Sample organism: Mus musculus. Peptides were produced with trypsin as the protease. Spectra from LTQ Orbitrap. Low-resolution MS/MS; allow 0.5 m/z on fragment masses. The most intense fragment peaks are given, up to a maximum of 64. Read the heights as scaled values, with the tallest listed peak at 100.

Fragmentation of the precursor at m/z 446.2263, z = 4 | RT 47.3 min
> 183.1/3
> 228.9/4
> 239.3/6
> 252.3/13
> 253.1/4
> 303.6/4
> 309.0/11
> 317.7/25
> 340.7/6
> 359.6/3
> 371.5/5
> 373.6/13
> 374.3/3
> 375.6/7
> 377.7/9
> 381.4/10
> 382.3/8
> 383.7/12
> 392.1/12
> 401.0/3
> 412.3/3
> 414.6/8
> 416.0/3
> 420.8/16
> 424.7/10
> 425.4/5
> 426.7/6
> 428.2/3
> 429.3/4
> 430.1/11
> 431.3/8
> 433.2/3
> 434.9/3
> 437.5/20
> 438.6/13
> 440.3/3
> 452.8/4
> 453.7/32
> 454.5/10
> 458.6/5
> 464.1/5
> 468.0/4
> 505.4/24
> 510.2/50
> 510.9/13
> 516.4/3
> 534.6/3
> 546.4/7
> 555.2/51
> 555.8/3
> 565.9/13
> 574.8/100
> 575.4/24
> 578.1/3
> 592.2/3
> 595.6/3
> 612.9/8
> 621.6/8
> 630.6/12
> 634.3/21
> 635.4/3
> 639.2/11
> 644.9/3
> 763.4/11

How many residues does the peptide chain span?
Its length is 14 residues.

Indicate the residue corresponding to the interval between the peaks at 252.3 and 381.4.
Here the gap is 129.1, a match for glutamate (E) with its residue mass of 129.0.

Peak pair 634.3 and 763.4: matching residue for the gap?
A residue mass of 129.0, that of glutamate (E), matches the observed gap of 129.1.

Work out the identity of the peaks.
y2	252.3
b5++	317.7
y3	381.4
y9+++	383.7
b3 or b9+++	392.1
y7++	453.7
b4	505.4
y8++	510.2
y9-H2O++	565.9
y9++	574.8
b5	634.3
b5 isotope	635.4
y10++	639.2
b10++	644.9
b6	763.4

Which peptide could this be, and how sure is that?
K[Label:13C(6)]QELEEIC[Carbamidomethyl]HDLEAR[Label:13C(6)]
Estimated confidence: high

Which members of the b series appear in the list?
b4, b5, b6 and b10.